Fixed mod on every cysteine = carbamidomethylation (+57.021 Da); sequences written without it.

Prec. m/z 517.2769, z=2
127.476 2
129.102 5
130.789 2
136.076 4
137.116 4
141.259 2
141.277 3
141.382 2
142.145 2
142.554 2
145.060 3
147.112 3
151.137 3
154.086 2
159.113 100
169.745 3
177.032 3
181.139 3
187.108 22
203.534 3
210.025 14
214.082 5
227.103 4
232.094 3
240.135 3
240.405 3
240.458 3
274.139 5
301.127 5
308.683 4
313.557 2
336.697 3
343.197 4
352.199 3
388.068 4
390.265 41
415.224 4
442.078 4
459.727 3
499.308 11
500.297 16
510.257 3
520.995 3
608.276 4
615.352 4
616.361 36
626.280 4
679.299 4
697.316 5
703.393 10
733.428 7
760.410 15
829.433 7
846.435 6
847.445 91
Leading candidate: SVSGSPEPAAK[+4.0251] [99%]
Modified residues: a SILAC label on K11
Error: +0.3 ppm
Intensity explained: 71%
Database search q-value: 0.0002
Observed mass: 1032.539 Da
Residues the ladder does not order: S1-V2, P6-E7, P8-A10
Ions assigned: a2 = 159.11; y9 = 847.45; y4 = 390.27; y6 = 616.36; b2 = 187.11; y8 = 760.41; y7 = 703.39; y9-H2O = 829.43; b3 = 274.14; int(SGS-H2O) = 214.08; b7-H2O = 626.28; int(PE) = 227.10; y7-H2O++ = 343.20; y6++ = 308.68; y9-H2O++ = 415.22; y7++ = 352.20; int(PAA) = 240.14; int(SGS) = 232.09; int(SG) = 145.06; y1 = 151.14

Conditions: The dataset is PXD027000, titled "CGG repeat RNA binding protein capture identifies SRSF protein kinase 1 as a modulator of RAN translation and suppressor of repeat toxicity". This one is from Homo sapiens. Triplex SILAC HEK293T, PP7-tagged RNA baits captured with PCP-3xFLAG on M2 FLAG beads; on-bead DTT reduction and trypsin digestion; 50 cm PepMap C18 nano-LC, 180 min gradient; Orbitrap Fusion. Enzyme: trypsin. These are HCD spectra acquired on Orbitrap Fusion.